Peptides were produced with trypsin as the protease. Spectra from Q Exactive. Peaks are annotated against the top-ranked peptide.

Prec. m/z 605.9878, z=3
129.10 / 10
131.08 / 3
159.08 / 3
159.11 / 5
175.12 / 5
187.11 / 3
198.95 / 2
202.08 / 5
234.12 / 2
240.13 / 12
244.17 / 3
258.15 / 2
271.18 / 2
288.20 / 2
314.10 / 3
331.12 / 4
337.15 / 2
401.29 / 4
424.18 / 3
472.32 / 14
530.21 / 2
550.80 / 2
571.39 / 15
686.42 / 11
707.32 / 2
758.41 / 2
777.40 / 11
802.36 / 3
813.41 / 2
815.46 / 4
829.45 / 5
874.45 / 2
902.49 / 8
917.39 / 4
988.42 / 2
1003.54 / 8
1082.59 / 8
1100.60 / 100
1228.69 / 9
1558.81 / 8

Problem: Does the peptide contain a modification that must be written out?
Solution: None to report.

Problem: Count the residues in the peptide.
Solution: The peptide is 17 residues long.

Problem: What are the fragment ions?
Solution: a2+ 131.08, b2+ 159.08, internal-SV-CO 159.11, y1+ 175.12, internal-SV 187.11, internal-SN 202.08, b3-H2O+ 240.13, b3+ 258.15, y2-NH3+ 271.18, y2+ 288.20, internal-SNE 331.12, y3+ 401.29, y4+ 472.32, internal-PTSED 530.21, y10++ 550.80, y5+ 571.39, y6+ 686.42, b8+ 813.41, y7+ 815.46, y8+ 902.49, y9+ 1003.54, y10-H2O+ 1082.59, y10+ 1100.60, y11+ 1228.69, y14+ 1558.81

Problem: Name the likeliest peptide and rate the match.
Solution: ASVSNEKPTSEDVALLR, 0.99